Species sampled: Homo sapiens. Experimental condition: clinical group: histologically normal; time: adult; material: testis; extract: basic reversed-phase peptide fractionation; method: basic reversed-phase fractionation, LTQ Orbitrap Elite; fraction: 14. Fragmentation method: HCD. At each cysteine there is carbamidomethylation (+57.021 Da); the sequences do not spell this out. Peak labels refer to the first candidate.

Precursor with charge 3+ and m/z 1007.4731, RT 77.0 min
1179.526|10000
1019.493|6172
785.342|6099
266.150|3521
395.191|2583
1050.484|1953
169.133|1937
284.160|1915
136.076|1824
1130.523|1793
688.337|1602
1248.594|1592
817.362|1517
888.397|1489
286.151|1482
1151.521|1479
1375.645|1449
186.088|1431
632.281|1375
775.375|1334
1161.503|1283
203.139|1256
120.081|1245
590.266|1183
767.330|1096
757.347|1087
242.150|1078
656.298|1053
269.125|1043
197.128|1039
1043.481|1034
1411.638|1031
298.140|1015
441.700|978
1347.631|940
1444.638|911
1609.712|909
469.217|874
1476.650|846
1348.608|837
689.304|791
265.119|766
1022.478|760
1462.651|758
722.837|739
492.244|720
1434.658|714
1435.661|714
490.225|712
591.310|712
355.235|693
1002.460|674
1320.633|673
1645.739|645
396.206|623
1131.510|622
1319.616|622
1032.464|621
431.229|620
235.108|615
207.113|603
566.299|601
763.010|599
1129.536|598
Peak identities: b11 = 1179.526, y9 = 1019.493, b7 = 785.342, internal-PPA = 266.150, internal-EPPA = 395.191, b10 = 1050.484, internal-PV-CO = 169.133, internal-PVS = 284.160, Imm-Y = 136.076, y10-NH3 = 1130.523, y6 = 688.337, y11 = 1248.594, b2 = 286.151, b13 = 1375.645, internal-GQ = 186.088, internal-PFSHY = 632.281, y7 = 775.375, b11-H2O = 1161.503, y2 = 203.139, Imm-F = 120.081, b11++ = 590.266, b7-H2O = 767.330, a7 = 757.347, b6 = 656.298, b2-NH3 = 269.125, internal-PV = 197.128, internal-PAE = 298.140, b8++ = 441.700, internal-PFSH = 469.217, internal-PFSHYG = 689.304, internal-YT = 265.119, b14-H2O++ = 722.837, internal-PPAEP = 492.244, b9++ = 490.225, internal-PPAEPV = 591.310, y9-NH3 = 1002.460, y14 = 1645.739, y24++ = 1319.616, b10-H2O = 1032.464, internal-PVSF = 431.229, internal-SF = 235.108, internal-SF-CO = 207.113, y10-H2O = 1129.536
Call: ERPGSEEPPAEPVSFYTQPFSHYGQAL [99%]
Formula: C137H194N34O44; Precursor mass error: -0.4 ppm; Backbone bonds with an ion: 14 of 26; Measured neutral mass: 3019.397 Da; Order not fixed by the main ion series: E1-R2, G4-E6, P12-V13, S14-Y16, T17-Q18, P19-F20, H22-Q25, A26-L27